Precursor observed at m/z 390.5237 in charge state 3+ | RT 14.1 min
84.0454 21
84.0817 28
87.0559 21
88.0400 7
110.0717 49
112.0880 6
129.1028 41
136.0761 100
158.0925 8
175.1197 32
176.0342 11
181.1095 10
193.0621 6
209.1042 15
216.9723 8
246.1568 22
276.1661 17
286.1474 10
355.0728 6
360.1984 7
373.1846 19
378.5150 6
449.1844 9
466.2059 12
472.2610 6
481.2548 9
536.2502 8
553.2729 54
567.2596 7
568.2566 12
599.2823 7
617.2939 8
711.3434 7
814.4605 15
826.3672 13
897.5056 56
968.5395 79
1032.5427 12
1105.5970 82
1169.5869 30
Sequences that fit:
1) NTKDSAYNTR (confident)
Chemical formula: C47H76N16O19
Calculated mass: 1168.5473 Da
Mass error: +1.7 ppm
Bonds covered: 5 of 9
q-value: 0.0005
Fragment assignments:
136.0761: imm. Y
553.2729: y4
175.1197: y1
84.0817: imm. K-NH3
87.0559: a1
373.1846: y3-NH3
276.1661: y2
826.3672: y7
617.2939: b6
536.2502: y4-NH3
158.0925: y1-NH3
599.2823: b6-H2O
88.0400: imm. D
711.3434: y6
112.0880: imm. R-NH3

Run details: Material from Homo sapiens was analysed. Conditions of this sample: extract: MHC class I immunoprecipitated peptides. There was no protease digestion in this experiment. Data acquired on orbitrap.